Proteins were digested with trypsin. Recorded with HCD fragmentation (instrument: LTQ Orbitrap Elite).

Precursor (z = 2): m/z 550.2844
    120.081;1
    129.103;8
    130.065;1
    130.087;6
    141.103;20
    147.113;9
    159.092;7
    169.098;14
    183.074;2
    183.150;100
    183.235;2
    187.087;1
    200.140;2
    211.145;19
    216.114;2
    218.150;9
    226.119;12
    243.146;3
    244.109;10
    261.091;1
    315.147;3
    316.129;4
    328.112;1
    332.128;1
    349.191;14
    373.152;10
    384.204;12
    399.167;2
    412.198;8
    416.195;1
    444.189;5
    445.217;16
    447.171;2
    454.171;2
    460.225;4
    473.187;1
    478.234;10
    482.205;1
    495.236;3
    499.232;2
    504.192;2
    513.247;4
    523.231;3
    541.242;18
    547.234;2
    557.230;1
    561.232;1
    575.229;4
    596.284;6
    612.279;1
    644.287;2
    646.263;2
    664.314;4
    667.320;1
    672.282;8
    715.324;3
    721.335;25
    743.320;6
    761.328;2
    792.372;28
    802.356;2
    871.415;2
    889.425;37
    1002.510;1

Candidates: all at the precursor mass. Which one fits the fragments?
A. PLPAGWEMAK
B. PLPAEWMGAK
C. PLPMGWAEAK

A. Matched b and y ions per candidate: 11 for A, 8 for B and 7 for C.

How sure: 0.99
Fragment annotation: 129.103 = y1-H2O, 130.087 = y1-NH3, 141.103 = int PA-CO, 147.113 = y1, 159.092 = Imm-W, 169.098 = int PA, 183.150 = a2, 200.140 = y2-H2O, 211.145 = b2, 216.114 = int GW-CO, 218.150 = y2, 226.119 = int PAG, 244.109 = int GW, 261.091 = int EM, 315.147 = int AGW, 316.129 = int WE, 332.128 = int EMA, 349.191 = y3, 373.152 = int GWE, 412.198 = int PAGW, 444.189 = int AGWE, 445.217 = y8^2+, 447.171 = int WEM, 460.225 = y4-H2O, 478.234 = y4, 504.192 = int GWEM, 541.242 = int PAGWE, 664.314 = y5, 672.282 = int PAGWEM, 721.335 = y6, 792.372 = y7, 871.415 = y8-H2O, 889.425 = y8, 1002.510 = y9